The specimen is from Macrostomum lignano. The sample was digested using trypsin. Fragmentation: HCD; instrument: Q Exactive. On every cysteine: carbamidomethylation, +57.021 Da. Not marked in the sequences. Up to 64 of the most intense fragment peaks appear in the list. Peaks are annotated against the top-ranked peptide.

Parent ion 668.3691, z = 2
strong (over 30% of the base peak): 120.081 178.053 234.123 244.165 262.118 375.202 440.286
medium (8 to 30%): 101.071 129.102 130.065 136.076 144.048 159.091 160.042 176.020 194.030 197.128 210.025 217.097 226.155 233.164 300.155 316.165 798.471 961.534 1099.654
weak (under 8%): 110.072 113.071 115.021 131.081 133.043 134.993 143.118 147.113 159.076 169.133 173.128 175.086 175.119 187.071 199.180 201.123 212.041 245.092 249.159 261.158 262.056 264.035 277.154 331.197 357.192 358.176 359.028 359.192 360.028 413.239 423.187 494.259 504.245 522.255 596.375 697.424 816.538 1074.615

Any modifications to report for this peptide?
Nope.

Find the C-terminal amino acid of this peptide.
K (lysine).

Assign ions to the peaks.
147.113 = y1, 244.165 = y2, 440.286 = y4, 596.375 = y6, 697.424 = y7, 798.471 = y8, 961.534 = y9, 1074.615 = y10, 262.118 = b2, 375.202 = b3, 129.102 = y1-H2O, 226.155 = y2-H2O, 245.092 = b2-NH3, 357.192 = b3-H2O, 358.176 = b3-NH3, 234.123 = a2, 131.081 = internal TG-CO, 159.076 = internal TG, 169.133 = internal VP-CO, 197.128 = internal VP, 233.164 = internal FI-CO, 249.159 = internal IY-CO, 261.158 = internal FI, 277.154 = internal IY, 359.192 = internal TTGV, 423.187 = internal YTTG, 120.081 = immonium F, 136.076 = immonium Y

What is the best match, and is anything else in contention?
NFIYTTGVPVPK [high]

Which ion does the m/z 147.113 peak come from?
mz=147.113; ion=y1; description=the last residue (K), charge 1+

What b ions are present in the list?
b2 and b3.